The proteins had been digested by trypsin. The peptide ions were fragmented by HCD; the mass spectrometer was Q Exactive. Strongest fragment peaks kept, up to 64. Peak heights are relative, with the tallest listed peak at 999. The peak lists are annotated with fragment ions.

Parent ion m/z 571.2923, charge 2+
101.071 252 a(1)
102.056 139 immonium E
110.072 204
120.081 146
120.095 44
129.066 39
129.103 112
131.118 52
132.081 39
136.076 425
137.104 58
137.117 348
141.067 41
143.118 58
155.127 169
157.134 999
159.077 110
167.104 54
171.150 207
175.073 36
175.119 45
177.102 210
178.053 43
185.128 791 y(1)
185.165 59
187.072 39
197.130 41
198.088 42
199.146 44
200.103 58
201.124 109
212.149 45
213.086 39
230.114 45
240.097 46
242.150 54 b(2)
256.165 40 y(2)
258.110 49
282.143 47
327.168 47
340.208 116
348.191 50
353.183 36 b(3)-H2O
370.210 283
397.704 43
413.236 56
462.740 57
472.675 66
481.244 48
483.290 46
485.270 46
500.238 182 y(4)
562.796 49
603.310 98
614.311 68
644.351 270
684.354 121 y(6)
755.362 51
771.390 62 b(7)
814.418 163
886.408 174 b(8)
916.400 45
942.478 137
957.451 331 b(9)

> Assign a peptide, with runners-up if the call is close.
QLESAIEDAR[Label:13C(6)15N(4)] - confident, 98%

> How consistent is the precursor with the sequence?
The calculated m/z comes out at 571.2898, for an error of +4.4 ppm.

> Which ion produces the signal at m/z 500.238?
The peak at m/z 500.238 is y(4): the last 4 residues (EDAR), charge 1+.

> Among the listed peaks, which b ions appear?
b2, b7, b8 and b9.